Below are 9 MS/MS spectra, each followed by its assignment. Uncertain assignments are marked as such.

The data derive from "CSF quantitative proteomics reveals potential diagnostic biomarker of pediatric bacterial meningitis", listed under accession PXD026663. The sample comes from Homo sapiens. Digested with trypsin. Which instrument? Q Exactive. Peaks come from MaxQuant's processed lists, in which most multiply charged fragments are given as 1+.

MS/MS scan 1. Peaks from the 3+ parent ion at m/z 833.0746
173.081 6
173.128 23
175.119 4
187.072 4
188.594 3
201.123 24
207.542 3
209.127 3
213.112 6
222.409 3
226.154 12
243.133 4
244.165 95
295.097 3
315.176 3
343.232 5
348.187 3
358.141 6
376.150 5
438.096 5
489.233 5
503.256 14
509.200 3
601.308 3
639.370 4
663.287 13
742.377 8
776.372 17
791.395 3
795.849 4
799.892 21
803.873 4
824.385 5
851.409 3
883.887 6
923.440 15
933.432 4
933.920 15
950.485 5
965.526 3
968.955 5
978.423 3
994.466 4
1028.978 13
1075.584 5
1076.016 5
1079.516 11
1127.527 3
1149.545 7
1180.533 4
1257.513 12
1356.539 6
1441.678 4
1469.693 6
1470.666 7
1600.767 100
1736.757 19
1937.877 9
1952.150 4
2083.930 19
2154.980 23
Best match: SLFTDLEAENDVLHC(+57.02)VAFAVPK + a sodium ion in place of a proton (+21.982 Da) (site open)
Certainty: probable, 90%
Peak identities: y2 = 244.165, y3 = 343.232, y14(2+) = 799.892, b2 = 201.123, b3 = 348.187, b11 = 1257.513, b13 = 1469.693, b14(2+) = 803.873, b15(2+) = 883.887, b16(2+) = 933.432, b17(2+) = 968.955, b18 = 2083.930, b19 = 2154.980, b20(2+) = 1127.527, y2-18 = 226.154, y14-17(2+) = 791.395, a2 = 173.128, a13 = 1441.678

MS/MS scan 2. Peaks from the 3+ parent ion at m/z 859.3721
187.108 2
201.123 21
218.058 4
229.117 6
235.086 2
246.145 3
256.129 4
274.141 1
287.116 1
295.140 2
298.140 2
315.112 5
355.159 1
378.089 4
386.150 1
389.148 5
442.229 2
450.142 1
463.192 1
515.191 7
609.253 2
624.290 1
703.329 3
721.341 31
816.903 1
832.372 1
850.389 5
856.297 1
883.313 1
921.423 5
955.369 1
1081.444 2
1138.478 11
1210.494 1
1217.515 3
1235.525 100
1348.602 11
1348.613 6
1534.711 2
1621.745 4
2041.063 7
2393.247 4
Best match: DLC(+57.02)GC(+57.02)YSVSSVLPGC(+57.02)AEPWN(-17.03)HGK
Certainty: possible, 60%
Peak identities: y5 = 624.290, y6 = 721.341, y7 = 850.389, y8 = 921.423, y9 = 1081.444, y10 = 1138.478, y11 = 1235.525, y12 = 1348.613, y14 = 1534.711, y15 = 1621.745, b2 = 229.117, b3 = 389.148, b7 = 856.297, b8 = 955.369, y2-17 = 187.108, y7-18 = 832.372, y11-18 = 1217.515, b11-18 = 1210.494, a2 = 201.123, C(+57.02)G internal = 218.058, SVS-18 internal = 256.129, SVS internal = 274.141, AEP internal = 298.140, PGC(+57.02) internal = 315.112, C(+57.02)GC(+57.02) internal = 378.089, PGC(+57.02)A internal = 386.150, PGC(+57.02)AE internal = 515.191

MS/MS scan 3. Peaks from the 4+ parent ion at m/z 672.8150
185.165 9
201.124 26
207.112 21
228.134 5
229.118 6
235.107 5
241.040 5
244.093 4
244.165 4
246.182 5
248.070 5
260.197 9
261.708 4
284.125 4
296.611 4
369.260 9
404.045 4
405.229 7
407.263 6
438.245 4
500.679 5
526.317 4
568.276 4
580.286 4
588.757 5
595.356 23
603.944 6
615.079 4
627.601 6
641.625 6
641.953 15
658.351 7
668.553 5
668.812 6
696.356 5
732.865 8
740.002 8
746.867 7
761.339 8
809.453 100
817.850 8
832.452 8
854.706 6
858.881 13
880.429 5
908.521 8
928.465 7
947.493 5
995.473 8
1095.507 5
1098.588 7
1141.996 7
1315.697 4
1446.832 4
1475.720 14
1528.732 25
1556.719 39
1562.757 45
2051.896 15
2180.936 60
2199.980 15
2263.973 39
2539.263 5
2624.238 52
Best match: none found

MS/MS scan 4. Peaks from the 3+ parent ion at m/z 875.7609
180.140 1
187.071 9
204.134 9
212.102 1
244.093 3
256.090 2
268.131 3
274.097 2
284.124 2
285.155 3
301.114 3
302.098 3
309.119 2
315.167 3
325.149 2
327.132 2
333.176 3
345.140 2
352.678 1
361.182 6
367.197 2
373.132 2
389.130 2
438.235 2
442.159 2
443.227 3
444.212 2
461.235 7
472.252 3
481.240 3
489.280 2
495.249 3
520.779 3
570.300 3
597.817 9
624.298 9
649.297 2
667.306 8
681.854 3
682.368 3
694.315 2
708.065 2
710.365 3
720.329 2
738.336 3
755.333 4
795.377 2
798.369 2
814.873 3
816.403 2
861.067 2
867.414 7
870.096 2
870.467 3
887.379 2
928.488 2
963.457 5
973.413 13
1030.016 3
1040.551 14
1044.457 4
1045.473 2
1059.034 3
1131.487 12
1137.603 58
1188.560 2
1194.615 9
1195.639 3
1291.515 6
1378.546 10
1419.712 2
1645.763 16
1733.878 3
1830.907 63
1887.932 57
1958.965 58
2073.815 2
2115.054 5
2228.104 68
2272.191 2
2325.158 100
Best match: GEGGPP(+15.99)GVAGPP(+15.99)GGSGPAGPP(+15.99)GPQGVKGER
Certainty: likely, 70%
Peak identities: y3 = 361.182, y4 = 489.280, y8 = 870.467, y10 = 1040.551, y10(2+) = 520.779, y11 = 1137.603, y12 = 1194.615, y12(2+) = 597.817, y14(2+) = 681.854, y15 = 1419.712, y15(2+) = 710.365, y19 = 1733.878, y20 = 1830.907, y21 = 1887.932, y22 = 1958.965, y24 = 2115.054, y25 = 2228.104, y26 = 2325.158, b2 = 187.071, b3 = 244.093, b4 = 301.114, b8 = 667.306, b9 = 738.336, b10 = 795.377, y4-17 = 472.252, b8-18 = 649.297, b9-18 = 720.329, b13-18 = 1044.457, parent-17(3+) = 870.096, GGP internal = 212.102, GPP(+15.99) internal = 268.131, QGV internal = 285.155, KGE internal = 315.167, GGPP(+15.99) internal = 325.149, PP(+15.99)GV internal = 367.197, PP(+15.99)GVA internal = 438.235

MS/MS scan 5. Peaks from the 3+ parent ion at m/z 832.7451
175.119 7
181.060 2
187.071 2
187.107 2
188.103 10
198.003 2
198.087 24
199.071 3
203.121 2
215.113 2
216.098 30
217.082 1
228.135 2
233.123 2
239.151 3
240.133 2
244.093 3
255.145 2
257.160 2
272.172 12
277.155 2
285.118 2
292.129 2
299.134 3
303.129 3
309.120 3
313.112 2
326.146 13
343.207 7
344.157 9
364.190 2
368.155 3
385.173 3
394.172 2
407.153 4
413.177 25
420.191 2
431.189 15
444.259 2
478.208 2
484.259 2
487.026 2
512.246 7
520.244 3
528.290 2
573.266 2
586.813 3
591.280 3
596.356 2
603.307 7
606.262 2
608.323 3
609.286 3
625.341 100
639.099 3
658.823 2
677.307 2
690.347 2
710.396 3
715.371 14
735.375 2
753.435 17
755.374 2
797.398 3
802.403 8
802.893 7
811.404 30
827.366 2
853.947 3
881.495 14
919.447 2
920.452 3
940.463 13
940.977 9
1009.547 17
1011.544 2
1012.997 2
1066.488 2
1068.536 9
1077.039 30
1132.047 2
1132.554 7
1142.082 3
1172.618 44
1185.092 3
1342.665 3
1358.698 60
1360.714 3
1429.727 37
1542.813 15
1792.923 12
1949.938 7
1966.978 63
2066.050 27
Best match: (+57.02)-ASQSVSSSYLAWYQQKPGQAPR
Certainty: likely, 70%
Peak identities: y1 = 175.119, y2 = 272.172, y3 = 343.207, y5 = 528.290, y6 = 625.341, y7 = 753.435, y8 = 881.495, y9 = 1009.547, y10 = 1172.618, y10(2+) = 586.813, y11 = 1358.698, y12 = 1429.727, y12(2+) = 715.371, y13 = 1542.813, y15 = 1792.923, y17 = 1966.978, y18 = 2066.050, y19(2+) = 1077.039, b2 = 216.098, b3 = 344.157, b4 = 431.189, y2-17 = 255.145, y17-17 = 1949.938, y19-17(2+) = 1068.536, y20-17(2+) = 1132.554, b2-18 = 198.087, b3-18 = 326.146, b4-18 = 413.177, b5-18 = 512.246, a2 = 188.103, SV internal = 187.107, QK internal = 257.160, YL internal = 277.155, SQS-18 internal = 285.118, YQ internal = 292.129, SQS internal = 303.129, SYL internal = 364.190, YQQ internal = 420.191, WYQ internal = 478.208

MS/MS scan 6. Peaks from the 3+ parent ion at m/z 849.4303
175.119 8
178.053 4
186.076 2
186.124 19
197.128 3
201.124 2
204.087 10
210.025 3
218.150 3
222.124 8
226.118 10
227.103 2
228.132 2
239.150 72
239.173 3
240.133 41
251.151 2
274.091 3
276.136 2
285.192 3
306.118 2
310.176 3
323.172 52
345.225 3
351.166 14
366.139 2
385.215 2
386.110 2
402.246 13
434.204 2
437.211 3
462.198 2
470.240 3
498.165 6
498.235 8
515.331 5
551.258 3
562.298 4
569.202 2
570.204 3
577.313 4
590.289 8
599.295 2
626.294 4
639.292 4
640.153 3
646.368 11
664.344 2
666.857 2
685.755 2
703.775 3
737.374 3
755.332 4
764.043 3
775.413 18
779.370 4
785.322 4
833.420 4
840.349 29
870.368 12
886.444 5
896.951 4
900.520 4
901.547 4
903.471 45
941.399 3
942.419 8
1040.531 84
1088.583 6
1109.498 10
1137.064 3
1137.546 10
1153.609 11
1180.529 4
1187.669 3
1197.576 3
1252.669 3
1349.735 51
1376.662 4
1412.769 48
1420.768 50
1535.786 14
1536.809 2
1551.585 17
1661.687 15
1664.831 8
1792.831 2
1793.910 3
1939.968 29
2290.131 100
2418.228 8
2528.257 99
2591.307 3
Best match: QKPD(-18.01)GVFQEDAPVIHQEMIGGLR
Certainty: likely, 75%
Peak identities: y1 = 175.119, y3 = 345.225, y4 = 402.246, y5 = 515.331, y6 = 646.368, y7 = 775.413, y8 = 903.471, y9 = 1040.531, y10 = 1153.609, y10(2+) = 577.313, y11 = 1252.669, y12 = 1349.735, y13 = 1420.768, y14 = 1535.786, y15 = 1664.831, y16(2+) = 896.951, y17 = 1939.968, y21 = 2290.131, y21(3+) = 764.043, y22 = 2418.228, b4(2+) = 226.118, b16(2+) = 886.444, y4-17 = 385.215, y12-17(2+) = 666.857, y21-17(2+) = 1137.064, b2-18 = 239.150, b2-17 = 240.133, b4-17 = 434.204, b6-17 = 590.289, b7-17 = 737.374, b10-17 = 1109.498, b11-17 = 1180.529, b12-17(2+) = 639.292, b13-17 = 1376.662, PV internal = 197.128, IH internal = 251.151, FQ internal = 276.136, KPD(-18.01) internal = 323.172, PD(-18.01)GV internal = 351.166, PD(-18.01)GVF internal = 498.235, PD(-18.01)GVFQ internal = 626.294

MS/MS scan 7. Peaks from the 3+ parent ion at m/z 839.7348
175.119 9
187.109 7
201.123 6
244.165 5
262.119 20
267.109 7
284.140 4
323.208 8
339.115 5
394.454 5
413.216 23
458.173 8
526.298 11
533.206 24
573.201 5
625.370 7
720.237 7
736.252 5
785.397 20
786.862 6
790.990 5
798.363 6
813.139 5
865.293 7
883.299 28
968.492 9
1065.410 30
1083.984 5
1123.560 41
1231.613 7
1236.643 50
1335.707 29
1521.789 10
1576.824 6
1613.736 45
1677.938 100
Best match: M(+15.99)PC(+57.02)AEDYLSVVLN(-17.03)QLC(+57.02)VLHEK
Certainty: possible, 55%
Runners-up: M(+15.99)PC(+57.02)AEDYLSVVLNQ(-17.03)LC(+57.02)VLHEK, unlikely, 15%; MP(+15.99)C(+57.02)AEDYLSVVLN(-17.03)QLC(+57.02)VLHEK, unlikely, 5%
Peak identities (best match): y3 = 413.216, y4 = 526.298, y5 = 625.370, y6 = 785.397, y9 = 1123.560, y10 = 1236.643, y11 = 1335.707, y13 = 1521.789, b6 = 720.237, b7 = 883.299, b7-18 = 865.293, b9-18 = 1065.410, SV internal = 187.109, LS internal = 201.123, HE internal = 267.109, PC(+57.02)AE internal = 458.173, PC(+57.02)AED internal = 573.201

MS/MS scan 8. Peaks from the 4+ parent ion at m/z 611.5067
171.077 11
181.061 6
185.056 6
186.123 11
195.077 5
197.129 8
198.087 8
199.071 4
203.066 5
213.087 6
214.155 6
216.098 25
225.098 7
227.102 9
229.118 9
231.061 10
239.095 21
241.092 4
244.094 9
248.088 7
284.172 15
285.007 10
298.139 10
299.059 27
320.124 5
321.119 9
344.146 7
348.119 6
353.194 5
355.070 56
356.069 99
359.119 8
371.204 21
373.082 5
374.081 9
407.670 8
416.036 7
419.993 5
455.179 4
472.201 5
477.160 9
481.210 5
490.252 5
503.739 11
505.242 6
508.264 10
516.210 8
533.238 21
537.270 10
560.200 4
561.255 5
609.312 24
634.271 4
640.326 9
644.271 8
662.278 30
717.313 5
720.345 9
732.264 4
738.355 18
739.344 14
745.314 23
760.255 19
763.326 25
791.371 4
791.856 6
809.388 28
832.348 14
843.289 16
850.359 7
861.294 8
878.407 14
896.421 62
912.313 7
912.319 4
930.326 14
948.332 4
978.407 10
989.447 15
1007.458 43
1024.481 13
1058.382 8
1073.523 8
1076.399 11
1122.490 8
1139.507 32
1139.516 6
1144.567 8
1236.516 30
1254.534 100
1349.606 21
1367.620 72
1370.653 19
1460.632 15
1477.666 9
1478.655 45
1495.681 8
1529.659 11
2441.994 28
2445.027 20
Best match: GKDS(+79.97)YETSQLDDQSAETHSHK
Certainty: probable, 95%
Peak identities: y2 = 284.172, y3 = 371.204, y4 = 508.264, y5 = 609.312, y6 = 738.355, y7 = 809.388, y8 = 896.421, y9 = 1024.481, y10 = 1139.507, y11 = 1254.534, y12 = 1367.620, y13 = 1495.681, y14(2+) = 791.856, b2 = 186.123, b6 = 760.255, b7 = 861.294, b8 = 948.332, b9 = 1076.399, y3-18 = 353.194, y4-18 = 490.252, y6-18 = 720.345, y7-18 = 791.371, y8-18 = 878.407, y9-17 = 1007.458, y9-18(2+) = 503.739, y10-17 = 1122.490, y10-18(2+) = 561.255, y11-18 = 1236.516, y12-18 = 1349.606, y13-18 = 1477.666, y13-17 = 1478.655, y13-18(2+) = 739.344, b5-98 = 533.238, b6-98 = 662.278, b7-98 = 763.326, b7-18 = 843.289, b8-98 = 850.359, b8-18 = 930.326, b9-98 = 978.407, b9-18 = 1058.382, a6 = 732.264, SQ-18 internal = 198.087, DD-28 internal = 203.066, SQ internal = 216.098, HS internal = 225.098, LD internal = 229.118, DD internal = 231.061, DQ internal = 244.094, LDD internal = 344.146, DDQ internal = 359.119, QLDD internal = 472.201

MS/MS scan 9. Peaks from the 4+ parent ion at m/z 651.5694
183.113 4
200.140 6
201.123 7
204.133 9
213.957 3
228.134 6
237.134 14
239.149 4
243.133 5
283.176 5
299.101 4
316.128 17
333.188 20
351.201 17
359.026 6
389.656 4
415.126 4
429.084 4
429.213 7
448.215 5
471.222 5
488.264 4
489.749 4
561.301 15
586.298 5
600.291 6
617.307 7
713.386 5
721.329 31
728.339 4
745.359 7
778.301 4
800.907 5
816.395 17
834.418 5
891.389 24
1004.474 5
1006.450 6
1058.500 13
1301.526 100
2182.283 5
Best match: (+57.02)-SM(+15.99)GGKEDLIWELLNQAQEHFGK
Certainty: possible, 45%
Runners-up: SM(+15.99)GGK(+57.02)EDLIWELLNQAQEHFGK, unlikely, 10%; SM(+15.99)GGKE(+57.02)DLIWELLNQAQEHFGK, unlikely, 5%; SM(+15.99)GGKED(+57.02)LIWELLNQAQEHFGK, unlikely, 5%
Peak identities (best match): y2 = 204.133, y3 = 351.201, y4 = 488.264, y5 = 617.307, y6 = 745.359, y7 = 816.395, y9 = 1058.500, y10(2+) = 586.298, b7 = 778.301, b7(2+) = 389.656, b8 = 891.389, b9 = 1004.474, y6-17 = 728.339, IWE internal = 429.213